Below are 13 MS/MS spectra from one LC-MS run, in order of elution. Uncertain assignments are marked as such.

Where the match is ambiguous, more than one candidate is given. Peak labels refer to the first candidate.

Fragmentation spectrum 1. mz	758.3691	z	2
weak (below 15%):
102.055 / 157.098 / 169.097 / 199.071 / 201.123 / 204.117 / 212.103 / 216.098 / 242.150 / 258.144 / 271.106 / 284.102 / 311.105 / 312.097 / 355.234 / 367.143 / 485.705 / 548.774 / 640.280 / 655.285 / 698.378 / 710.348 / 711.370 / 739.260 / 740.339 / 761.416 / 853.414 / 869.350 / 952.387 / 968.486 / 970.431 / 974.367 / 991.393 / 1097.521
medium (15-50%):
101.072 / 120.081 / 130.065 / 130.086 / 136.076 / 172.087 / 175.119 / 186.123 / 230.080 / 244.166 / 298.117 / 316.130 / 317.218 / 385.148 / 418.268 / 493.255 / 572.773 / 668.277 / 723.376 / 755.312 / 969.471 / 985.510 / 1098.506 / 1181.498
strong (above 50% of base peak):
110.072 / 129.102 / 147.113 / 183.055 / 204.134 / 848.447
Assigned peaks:
| m/z | ion |
|---|---|
| 147.113 | y1 +K |
| 204.134 | y2 +G |
| 317.218 | y3 +L |
| 418.268 | y4 +T |
| 761.416 | y7 +NTQ |
| 848.447 | y8 +S |
| 985.510 | y9 +H |
| 493.255 | y9++ |
| 316.130 | b2 +(fo)-WT |
| 668.277 | b5 +SQH |
| 755.312 | b6 +S |
| 869.350 | b7 +N |
| 485.705 | b8++ +T |
| 129.102 | y1-H2O |
| 130.086 | y1-NH3 |
| 186.123 | y2-H2O |
| 968.486 | y9-NH3 |
| 548.774 | y10-NH3++ |
| 298.117 | b2-H2O |
| 385.148 | b3-H2O |
| 952.387 | b8-H2O |
| 1181.498 | b10-H2O |
| 640.280 | a5 |
| 216.098 | internal-SQ |
| 101.072 | immonium Q |
| 110.072 | immonium H |
Peptide: (fo)-WTSQHSNTQTLGK
Probability: 0.90
Chemical formula: C64H98N20O23 | Mass error: +8.1 ppm | Taxon: Homo sapiens | Residues the ladder does not order: W1-T2, S3-Q4

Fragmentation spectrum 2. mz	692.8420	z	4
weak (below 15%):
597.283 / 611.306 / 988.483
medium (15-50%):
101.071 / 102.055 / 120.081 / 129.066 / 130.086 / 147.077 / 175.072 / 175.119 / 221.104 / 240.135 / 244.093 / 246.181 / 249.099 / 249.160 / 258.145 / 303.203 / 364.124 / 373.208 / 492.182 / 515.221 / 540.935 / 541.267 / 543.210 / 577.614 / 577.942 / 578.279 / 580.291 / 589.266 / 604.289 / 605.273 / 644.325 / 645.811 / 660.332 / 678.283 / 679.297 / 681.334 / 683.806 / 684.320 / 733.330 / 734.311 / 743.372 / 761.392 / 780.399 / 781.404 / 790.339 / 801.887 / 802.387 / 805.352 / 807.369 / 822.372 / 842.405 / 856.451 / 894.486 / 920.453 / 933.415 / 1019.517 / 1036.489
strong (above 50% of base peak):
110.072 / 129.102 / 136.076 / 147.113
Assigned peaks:
| m/z | ion |
|---|---|
| 147.113 | y1 +K |
| 679.297 | y5 |
| 807.369 | y6 +Q |
| 920.453 | y7 +I |
| 1019.517 | y8 +V |
| 822.372 | b7 |
| 540.935 | b13+++ |
| 129.102 | y1-H2O |
| 130.086 | y1-NH3 |
| 258.145 | y2-NH3 |
| 743.372 | y6-CH4SO |
| 790.339 | y6-NH3 |
| 856.451 | y7-CH4SO |
| 249.099 | b2-NH3 |
| 364.124 | b3-NH3 |
| 492.182 | b4-NH3 |
| 604.289 | b5-H2O |
| 605.273 | b5-NH3 |
| 733.330 | b6-H2O |
| 734.311 | b6-NH3 |
| 805.352 | b7-NH3 |
| 933.415 | b8-NH3 |
| 801.887 | b13-H2O++ |
| 802.387 | b13-NH3++ |
| 101.071 | a1 |
| 244.093 | internal-DQ |
| 102.055 | immonium E |
| 110.072 | immonium H |
| 136.076 | immonium Y |
| 541.267 | b13+++ isotope |
Peptide: QHDQLEAQKLEYHQVIQQM(ox)EQK as its M+1 isotope
Probability: 0.70
Other candidates: QHDQLEAQKLEYHQ(deam)VIQQM(ox)EQK, 0.10; QHDQLEAQ(deam)KLEYHQVIQQM(ox)EQK, 0.10; none of these, 0.10
Taxon: Homo sapiens

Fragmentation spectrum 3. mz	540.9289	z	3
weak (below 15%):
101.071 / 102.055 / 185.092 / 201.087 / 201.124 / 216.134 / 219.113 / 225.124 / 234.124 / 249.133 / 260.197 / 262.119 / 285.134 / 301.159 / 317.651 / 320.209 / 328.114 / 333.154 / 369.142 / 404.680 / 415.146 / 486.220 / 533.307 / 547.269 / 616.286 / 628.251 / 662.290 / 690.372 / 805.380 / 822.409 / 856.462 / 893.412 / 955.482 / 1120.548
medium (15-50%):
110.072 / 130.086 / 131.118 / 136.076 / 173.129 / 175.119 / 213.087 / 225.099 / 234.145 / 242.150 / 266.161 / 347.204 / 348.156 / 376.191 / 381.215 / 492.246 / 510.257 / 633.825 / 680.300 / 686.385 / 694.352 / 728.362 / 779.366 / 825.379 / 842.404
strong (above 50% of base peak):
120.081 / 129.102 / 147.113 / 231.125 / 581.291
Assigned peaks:
| m/z | ion |
|---|---|
| 147.113 | y1 +K |
| 234.145 | y2 +S |
| 381.215 | y3 +F |
| 510.257 | y4 +E |
| 581.291 | y5 +A |
| 728.362 | y6 +F |
| 842.404 | y7 +N |
| 266.161 | b2 +KH |
| 680.300 | b6 |
| 779.366 | b7 +V |
| 893.412 | b8 +N |
| 129.102 | y1-H2O |
| 130.086 | y1-NH3 |
| 216.134 | y2-H2O |
| 492.246 | y4-H2O |
| 825.379 | y7-NH3 |
| 249.133 | b2-NH3 |
| 662.290 | b6-H2O |
| 185.092 | internal-PD-CO |
| 201.087 | internal-AE |
| 213.087 | internal-PD |
| 219.113 | internal-FA |
| 234.124 | internal-NF-CO |
| 262.119 | internal-NF |
| 333.154 | internal-NFA |
| 348.156 | internal-FAE |
| 415.146 | internal-PDSS(fo) |
| 102.055 | immonium E |
| 110.072 | immonium H |
| 120.081 | immonium F |
Peptide: KHPDSS(fo)VNFAEFSK
Probability: 0.60
Other candidates: KHPDS(fo)SVNFAEFSK, 0.30
Taxon: Homo sapiens

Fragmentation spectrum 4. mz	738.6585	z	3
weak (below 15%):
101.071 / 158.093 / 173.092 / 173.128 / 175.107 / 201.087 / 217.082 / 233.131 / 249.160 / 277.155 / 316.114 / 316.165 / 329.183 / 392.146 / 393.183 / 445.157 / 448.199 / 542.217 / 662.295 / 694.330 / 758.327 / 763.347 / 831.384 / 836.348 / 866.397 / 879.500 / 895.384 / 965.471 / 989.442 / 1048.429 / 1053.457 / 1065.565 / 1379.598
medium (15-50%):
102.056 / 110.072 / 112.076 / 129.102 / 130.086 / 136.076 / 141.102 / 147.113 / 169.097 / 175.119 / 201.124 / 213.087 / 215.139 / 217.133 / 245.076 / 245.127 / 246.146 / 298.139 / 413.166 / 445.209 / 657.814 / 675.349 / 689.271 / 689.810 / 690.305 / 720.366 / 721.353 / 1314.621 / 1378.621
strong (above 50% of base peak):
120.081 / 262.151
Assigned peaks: -
Peptide: unidentified

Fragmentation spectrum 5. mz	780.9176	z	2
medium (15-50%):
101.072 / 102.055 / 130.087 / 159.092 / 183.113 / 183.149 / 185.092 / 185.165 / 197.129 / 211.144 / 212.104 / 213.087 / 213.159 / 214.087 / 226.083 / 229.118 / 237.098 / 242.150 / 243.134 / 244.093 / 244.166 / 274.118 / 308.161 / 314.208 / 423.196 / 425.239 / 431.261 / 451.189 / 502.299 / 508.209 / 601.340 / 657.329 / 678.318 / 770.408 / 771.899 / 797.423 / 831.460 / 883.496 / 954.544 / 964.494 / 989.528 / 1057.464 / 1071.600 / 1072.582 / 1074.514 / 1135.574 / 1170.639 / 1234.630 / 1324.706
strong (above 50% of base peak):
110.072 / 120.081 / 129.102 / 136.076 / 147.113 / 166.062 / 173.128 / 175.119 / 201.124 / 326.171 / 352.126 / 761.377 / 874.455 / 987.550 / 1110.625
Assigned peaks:
| m/z | ion |
|---|---|
| 175.119 | y1 +R |
| 657.329 | y6 |
| 770.408 | y7 +L |
| 883.496 | y8 +L |
| 954.544 | y9 +A |
| 1110.625 | y11 +GV |
| 1324.706 | y13 +DV |
| 166.062 | b1 +(fo)-H |
| 237.098 | b2 +A |
| 352.126 | b3 +D |
| 451.189 | b4 +V |
| 508.209 | b5 +G |
| 678.318 | b7 +VA |
| 423.196 | a4 |
| 771.899 | precursor-H2O++ |
| 102.055 | immonium E |
| 110.072 | immonium H |
Peptide: (fo)-HADVGVALLANAPER
Probability: 0.80
Other candidates: none of these, 0.20

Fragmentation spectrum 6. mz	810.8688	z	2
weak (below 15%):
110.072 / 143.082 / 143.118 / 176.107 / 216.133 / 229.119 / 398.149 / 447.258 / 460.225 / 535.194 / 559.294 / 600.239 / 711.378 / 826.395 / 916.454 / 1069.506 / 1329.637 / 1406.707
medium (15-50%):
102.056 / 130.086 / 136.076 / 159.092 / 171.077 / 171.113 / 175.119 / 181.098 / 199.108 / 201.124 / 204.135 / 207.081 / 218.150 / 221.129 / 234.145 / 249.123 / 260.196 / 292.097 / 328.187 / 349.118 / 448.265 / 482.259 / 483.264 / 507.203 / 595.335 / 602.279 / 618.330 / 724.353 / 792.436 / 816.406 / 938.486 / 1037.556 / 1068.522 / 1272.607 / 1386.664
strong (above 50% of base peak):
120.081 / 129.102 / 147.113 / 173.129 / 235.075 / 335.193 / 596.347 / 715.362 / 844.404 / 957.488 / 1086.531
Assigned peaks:
| m/z | ion |
|---|---|
| 147.113 | y1 +K |
| 218.150 | y2 +A |
| 602.279 | y6 |
| 715.362 | y7 +L |
| 844.404 | y8 +E |
| 957.488 | y9 +L |
| 1086.531 | y10 +E |
| 1272.607 | y11 +W |
| 1329.637 | y12 +G |
| 1386.664 | y13 +G |
| 235.075 | b2 +M(ox)S |
| 292.097 | b3 +G |
| 349.118 | b4 +G |
| 535.194 | b5 +W |
| 129.102 | y1-H2O |
| 130.086 | y1-NH3 |
| 201.124 | y2-NH3 |
| 826.395 | y8-H2O |
| 1068.522 | y10-H2O |
| 1069.506 | y10-NH3 |
| 171.077 | b2-CH4SO |
| 600.239 | b6-CH4SO |
| 207.081 | a2 |
| 507.203 | a5 |
| 102.056 | immonium E |
| 159.092 | immonium W |
Peptide: M(ox)SGGWELELN(-nh3)GTEAK
Probability: 0.70
Other candidates: none of these, 0.30

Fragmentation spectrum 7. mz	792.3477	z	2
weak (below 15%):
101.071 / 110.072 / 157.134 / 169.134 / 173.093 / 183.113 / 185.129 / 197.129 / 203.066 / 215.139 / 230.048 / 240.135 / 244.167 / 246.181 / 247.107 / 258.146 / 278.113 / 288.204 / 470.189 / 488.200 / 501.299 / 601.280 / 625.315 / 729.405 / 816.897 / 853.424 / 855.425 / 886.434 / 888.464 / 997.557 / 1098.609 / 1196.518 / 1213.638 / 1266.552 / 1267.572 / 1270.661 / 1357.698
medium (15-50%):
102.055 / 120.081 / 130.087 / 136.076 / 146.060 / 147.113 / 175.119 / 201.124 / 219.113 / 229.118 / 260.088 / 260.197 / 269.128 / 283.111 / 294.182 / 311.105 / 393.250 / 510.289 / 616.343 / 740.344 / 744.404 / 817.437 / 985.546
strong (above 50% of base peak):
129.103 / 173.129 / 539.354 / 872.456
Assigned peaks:
| m/z | ion |
|---|---|
| 147.113 | y1 +K |
| 260.197 | y2 +L |
| 510.289 | y4 +SY |
| 625.315 | y5 +D |
| 740.344 | y6 +N(deam) |
| 853.424 | y7 +L |
| 311.105 | b2 +M(ox)Y |
| 129.103 | y1-H2O |
| 130.087 | y1-NH3 |
| 247.107 | b2-CH4SO |
| 283.111 | a2 |
| 120.081 | immonium F |
| 136.076 | immonium Y |
Peptide: M(ox)YSDAFLN(deam)DSYLK
Probability: 0.99
Chemical formula: C71H102N14O25S | Mass error: -3.3 ppm | Residues the ladder does not order: M1-Y2, S3-F6, S10-Y11

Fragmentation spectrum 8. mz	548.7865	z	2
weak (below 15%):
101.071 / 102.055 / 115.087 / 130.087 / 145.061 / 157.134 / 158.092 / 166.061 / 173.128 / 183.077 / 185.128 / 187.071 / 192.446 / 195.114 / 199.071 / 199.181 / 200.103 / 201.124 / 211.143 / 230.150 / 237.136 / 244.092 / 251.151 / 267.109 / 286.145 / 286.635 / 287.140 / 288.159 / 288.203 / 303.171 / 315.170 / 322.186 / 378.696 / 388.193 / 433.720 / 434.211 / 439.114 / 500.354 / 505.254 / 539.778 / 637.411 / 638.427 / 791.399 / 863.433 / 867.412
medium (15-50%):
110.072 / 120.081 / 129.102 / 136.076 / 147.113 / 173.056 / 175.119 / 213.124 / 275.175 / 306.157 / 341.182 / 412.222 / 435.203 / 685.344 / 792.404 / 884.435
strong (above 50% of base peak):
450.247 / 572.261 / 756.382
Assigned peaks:
| m/z | ion |
|---|---|
| 175.119 | y1 +R |
| 306.157 | y2 +M |
| 435.203 | y3 +E |
| 572.261 | y4 +H |
| 286.635 | y4++ |
| 685.344 | y5 +L |
| 756.382 | y6 +A |
| 378.696 | y6++ |
| 884.435 | y7 +Q |
| 213.124 | b2 +(fo)-LA |
| 341.182 | b3 +Q |
| 412.222 | b4 +A |
| 791.399 | b7 +LHE |
| 158.092 | y1-NH3 |
| 867.412 | y7-NH3 |
| 433.720 | y7-H2O++ |
| 434.211 | y7-NH3++ |
| 195.114 | b2-H2O |
| 185.128 | a2 |
| 539.778 | precursor-H2O++ |
| 200.103 | internal-AQ |
| 251.151 | internal-LH |
| 267.109 | internal-HE |
| 322.186 | internal-ALH |
| 450.247 | internal-QALH |
| 101.071 | immonium Q |
| 102.055 | immonium E |
| 110.072 | immonium H |
Peptide: (fo)-LAQALHEMR
Probability: 0.90
Chemical formula: C46H77N15O14S | Mass error: +8.1 ppm | Taxon: Homo sapiens | Residues the ladder does not order: L1-A2

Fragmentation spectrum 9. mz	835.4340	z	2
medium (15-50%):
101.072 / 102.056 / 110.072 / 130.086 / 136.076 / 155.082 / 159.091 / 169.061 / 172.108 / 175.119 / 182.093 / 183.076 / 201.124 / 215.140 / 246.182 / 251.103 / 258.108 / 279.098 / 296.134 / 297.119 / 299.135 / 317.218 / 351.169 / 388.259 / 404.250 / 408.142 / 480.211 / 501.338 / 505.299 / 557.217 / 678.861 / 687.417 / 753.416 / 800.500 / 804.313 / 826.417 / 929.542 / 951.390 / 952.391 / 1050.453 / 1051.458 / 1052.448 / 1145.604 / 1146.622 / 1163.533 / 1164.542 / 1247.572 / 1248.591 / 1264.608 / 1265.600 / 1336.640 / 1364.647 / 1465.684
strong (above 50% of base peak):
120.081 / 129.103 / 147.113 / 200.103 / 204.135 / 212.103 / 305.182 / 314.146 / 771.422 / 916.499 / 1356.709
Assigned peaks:
| m/z | ion |
|---|---|
| 147.113 | y1 +K |
| 246.182 | y2 +V |
| 317.218 | y3 +A |
| 388.259 | y4 +A |
| 501.338 | y5 +L |
| 687.417 | y6 +W |
| 800.500 | y7 +I |
| 929.542 | y8 +E |
| 1145.604 | y10 +SE |
| 1356.709 | y12 +PN |
| 678.861 | y12++ |
| 200.103 | b2 +QA |
| 314.146 | b3 +N |
| 129.103 | y1-H2O |
| 130.086 | y1-NH3 |
| 182.093 | b2-H2O |
| 183.076 | b2-NH3 |
| 296.134 | b3-H2O |
| 297.119 | b3-NH3 |
| 1264.608 | b11-H2O |
| 101.072 | a1 |
| 172.108 | a2 |
| 826.417 | precursor-H2O++ |
| 212.103 | internal-NP |
| 299.135 | internal-PNS |
| 557.217 | internal-PNSEE |
| 102.056 | immonium E |
| 159.091 | immonium W |
Peptide: QANPNSEEIWLAAVK
Probability: 0.99
Chemical formula: C74H116N20O24 | Mass error: +3.8 ppm | Taxon: Homo sapiens | Residues the ladder does not order: Q1-A2, P4-N5, S6-E7

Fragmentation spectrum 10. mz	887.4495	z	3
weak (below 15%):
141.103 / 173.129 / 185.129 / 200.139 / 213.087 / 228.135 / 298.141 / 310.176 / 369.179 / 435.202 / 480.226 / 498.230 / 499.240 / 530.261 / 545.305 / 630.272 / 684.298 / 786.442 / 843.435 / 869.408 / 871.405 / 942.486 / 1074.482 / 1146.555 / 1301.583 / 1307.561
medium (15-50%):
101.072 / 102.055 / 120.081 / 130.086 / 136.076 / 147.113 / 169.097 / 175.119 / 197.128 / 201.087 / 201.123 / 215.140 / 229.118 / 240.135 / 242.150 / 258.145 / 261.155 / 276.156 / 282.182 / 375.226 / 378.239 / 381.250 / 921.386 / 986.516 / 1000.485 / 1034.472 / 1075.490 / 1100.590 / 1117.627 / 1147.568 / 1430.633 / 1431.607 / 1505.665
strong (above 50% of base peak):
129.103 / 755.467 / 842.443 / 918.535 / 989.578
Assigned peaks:
| m/z | ion |
|---|---|
| 147.113 | y1 +K |
| 276.156 | y2 +E |
| 375.226 | y3 +V |
| 755.467 | y7 |
| 378.239 | y7++ |
| 918.535 | y8 +Y |
| 989.578 | y9 +A |
| 1117.627 | y10 +Q |
| 258.145 | b2 +KE |
| 630.272 | b5 +EEN |
| 1000.485 | b9 |
| 1301.583 | b12 +DS(fo)A |
| 1430.633 | b13 +E |
| 129.103 | y1-H2O |
| 130.086 | y1-NH3 |
| 1100.590 | y10-NH3 |
| 240.135 | b2-H2O |
| 369.179 | b3-H2O |
| 869.408 | b8-H2O |
| 435.202 | b8-H2O++ |
| 282.182 | internal-PAL |
| 381.250 | internal-PALV |
| 101.072 | immonium Q |
| 102.055 | immonium E |
| 136.076 | immonium Y |
Peptide: KEEENASVIDS(fo)AELQAYPALVVEK
Probability: 0.85
Other candidates: none of these, 0.15
Chemical formula: C116H186N28O43 | Mass error: +1.4 ppm | Taxon: Homo sapiens | Residues the ladder does not order: K1-E2, E3-N5, A6-I9, D10-A12, P18-V21

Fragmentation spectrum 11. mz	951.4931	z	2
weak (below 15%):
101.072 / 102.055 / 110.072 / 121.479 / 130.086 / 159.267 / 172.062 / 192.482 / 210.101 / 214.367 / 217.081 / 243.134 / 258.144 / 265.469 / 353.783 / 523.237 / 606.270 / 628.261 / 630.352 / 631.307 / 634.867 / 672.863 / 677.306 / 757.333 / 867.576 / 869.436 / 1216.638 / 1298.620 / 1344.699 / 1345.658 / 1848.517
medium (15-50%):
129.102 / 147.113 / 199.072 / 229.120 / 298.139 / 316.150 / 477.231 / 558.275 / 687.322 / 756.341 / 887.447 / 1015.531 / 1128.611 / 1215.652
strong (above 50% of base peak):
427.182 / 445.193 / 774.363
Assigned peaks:
| m/z | ion |
|---|---|
| 147.113 | y1 +K |
| 477.231 | y4 +SNE |
| 606.270 | y5 +E |
| 677.306 | y6 +A |
| 1215.652 | y11 |
| 1344.699 | y12 +E |
| 672.863 | y12++ |
| 229.120 | b2 +(fo)-SL |
| 316.150 | b3 +S |
| 445.193 | b4 +E |
| 558.275 | b5 +L |
| 687.322 | b6 +E |
| 774.363 | b7 +S |
| 887.447 | b8 +L |
| 1015.531 | b9 +K |
| 1128.611 | b10 +L |
| 129.102 | y1-H2O |
| 130.086 | y1-NH3 |
| 258.144 | y2-H2O |
| 757.333 | y7-NH3 |
| 298.139 | b3-H2O |
| 427.182 | b4-H2O |
| 756.341 | b7-H2O |
| 869.436 | b8-H2O |
| 199.072 | internal-SE-H2O |
| 217.081 | internal-SE |
| 243.134 | internal-EL |
| 628.261 | internal-PAESNE |
| 102.055 | immonium E |
Peptide: (fo)-SLSELESLKLPAESNEK
Probability: 0.90
Chemical formula: C81H136N20O32 | Mass error: +4.6 ppm | Taxon: Homo sapiens | Residues the ladder does not order: S1-L2, S14-E16

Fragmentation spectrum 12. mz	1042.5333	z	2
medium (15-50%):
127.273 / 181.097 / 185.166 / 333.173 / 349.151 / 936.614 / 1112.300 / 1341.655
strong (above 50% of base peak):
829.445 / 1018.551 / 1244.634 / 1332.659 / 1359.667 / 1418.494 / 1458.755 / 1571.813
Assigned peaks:
| m/z | ion |
|---|---|
| 1018.551 | y8 |
| 1244.634 | y10 +PE |
| 1359.667 | y11 +S(fo) |
| 1458.755 | y12 +V |
| 1571.813 | y13 +L |
| 1341.655 | y11-H2O |
Peptide: GPTEQLVS(fo)PEPEVYEILR
Probability: 0.40
Other candidates: none of these, 0.60

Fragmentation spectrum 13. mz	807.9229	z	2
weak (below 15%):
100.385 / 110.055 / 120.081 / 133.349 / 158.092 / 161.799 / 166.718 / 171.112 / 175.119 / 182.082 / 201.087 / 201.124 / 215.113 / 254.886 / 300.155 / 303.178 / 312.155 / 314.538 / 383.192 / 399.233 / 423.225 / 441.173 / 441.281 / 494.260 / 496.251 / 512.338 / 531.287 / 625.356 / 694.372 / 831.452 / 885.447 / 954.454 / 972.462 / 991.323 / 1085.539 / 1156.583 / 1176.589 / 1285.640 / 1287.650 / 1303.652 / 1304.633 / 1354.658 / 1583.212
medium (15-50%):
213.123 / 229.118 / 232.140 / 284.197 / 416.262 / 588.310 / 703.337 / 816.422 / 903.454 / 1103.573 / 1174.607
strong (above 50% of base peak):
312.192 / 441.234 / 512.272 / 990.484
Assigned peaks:
| m/z | ion |
|---|---|
| 175.119 | y1 +R |
| 232.140 | y2 +G |
| 303.178 | y3 +A |
| 416.262 | y4 +L |
| 531.287 | y5 +D |
| 588.310 | y6 +G |
| 703.337 | y7 +D |
| 816.422 | y8 +L |
| 903.454 | y9 +S |
| 990.484 | y10 +S |
| 1103.573 | y11 +L |
| 1174.607 | y12 +A |
| 1303.652 | y13 +E |
| 213.123 | b2 +(fo)-LA |
| 312.192 | b3 +V |
| 441.234 | b4 +E |
| 512.272 | b5 +A |
| 625.356 | b6 +L |
| 158.092 | y1-NH3 |
| 215.113 | y2-NH3 |
| 399.233 | y4-NH3 |
| 885.447 | y9-H2O |
| 1285.640 | y13-H2O |
| 423.225 | b4-H2O |
| 494.260 | b5-H2O |
| 694.372 | b7-H2O |
| 284.197 | a3 |
| 171.112 | internal-AV |
| 201.087 | internal-EA |
| 201.124 | internal-LS |
| 229.118 | internal-VE |
| 300.155 | internal-AVE |
Peptide: (fo)-LAVEALSSLDGDLAGR
Probability: 0.90
Chemical formula: C68H115N19O26 | Mass error: +3.2 ppm | Taxon: Homo sapiens | Residues the ladder does not order: L1-A2

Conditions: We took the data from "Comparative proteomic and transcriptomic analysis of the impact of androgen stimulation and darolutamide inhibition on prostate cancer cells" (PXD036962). Source organism: Homo sapiens. Recorded for this sample: strain: VCaP; material: prostate cancer cell line. The enzyme used for digestion was trypsin. Tandem mass spectra were obtained on Q Exactive Plus by means of HCD fragmentation.